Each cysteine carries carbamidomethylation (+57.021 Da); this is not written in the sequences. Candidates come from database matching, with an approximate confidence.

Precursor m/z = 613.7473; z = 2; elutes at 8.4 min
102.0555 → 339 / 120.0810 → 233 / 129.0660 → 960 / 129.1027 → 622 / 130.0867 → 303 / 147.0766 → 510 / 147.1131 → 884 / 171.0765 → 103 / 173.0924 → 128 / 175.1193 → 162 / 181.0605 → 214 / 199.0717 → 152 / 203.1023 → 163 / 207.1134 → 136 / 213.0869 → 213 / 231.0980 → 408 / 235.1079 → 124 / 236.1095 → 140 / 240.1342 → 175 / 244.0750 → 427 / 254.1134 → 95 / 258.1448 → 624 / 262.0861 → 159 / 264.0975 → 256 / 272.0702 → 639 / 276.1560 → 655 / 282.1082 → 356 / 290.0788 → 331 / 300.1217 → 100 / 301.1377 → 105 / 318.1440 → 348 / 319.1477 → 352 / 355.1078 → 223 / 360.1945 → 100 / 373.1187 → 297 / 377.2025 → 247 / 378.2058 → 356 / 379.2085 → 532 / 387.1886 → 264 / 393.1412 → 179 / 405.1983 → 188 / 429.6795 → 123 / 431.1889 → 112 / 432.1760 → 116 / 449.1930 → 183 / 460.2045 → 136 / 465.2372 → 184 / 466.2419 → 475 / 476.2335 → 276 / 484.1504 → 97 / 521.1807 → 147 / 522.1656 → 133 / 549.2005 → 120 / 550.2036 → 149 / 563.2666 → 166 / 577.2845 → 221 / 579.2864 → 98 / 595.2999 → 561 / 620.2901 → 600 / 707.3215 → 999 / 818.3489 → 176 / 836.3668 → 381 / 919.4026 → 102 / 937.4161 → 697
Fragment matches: 147.1131 is y1, 276.1560 is y2, 405.1983 is y3, 476.2335 is y4, 563.2666 is y5, 620.2901 is y6, 707.3215 is y7, 836.3668 is y8, 937.4161 is y9, 290.0788 is b2, 129.1027 is y1-H2O, 130.0867 is y1-NH3, 258.1448 is y2-H2O, 387.1886 is y3-H2O, 818.3489 is y8-H2O, 919.4026 is y9-H2O, 460.2045 is y9-H2O^2, 272.0702 is b2-H2O, 373.1187 is b3-H2O, 102.0555 is a1, 262.0861 is a2, 203.1023 is internal-TE-CO, 213.0869 is internal-TE-H2O, 231.0980 is internal-TE
Assignment: ECTESGSAEEK
ID confidence: 0.99
Chemical formula: C46H75N13O24S
Precursor mass error: +2.6 ppm
Explained intensity: 50%
Bond coverage: 9 of 10
Organism: Caenorhabditis elegans
Neutral mass: 1225.480 Da
Residues the ladder does not order: E1-C2

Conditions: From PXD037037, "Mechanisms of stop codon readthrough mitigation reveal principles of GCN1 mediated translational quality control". Species in the dataset: Caenorhabditis elegans and Homo sapiens. Digestion of the proteins employed trypsin. Note that the data were acquired on Q Exactive HF with HCD fragmentation.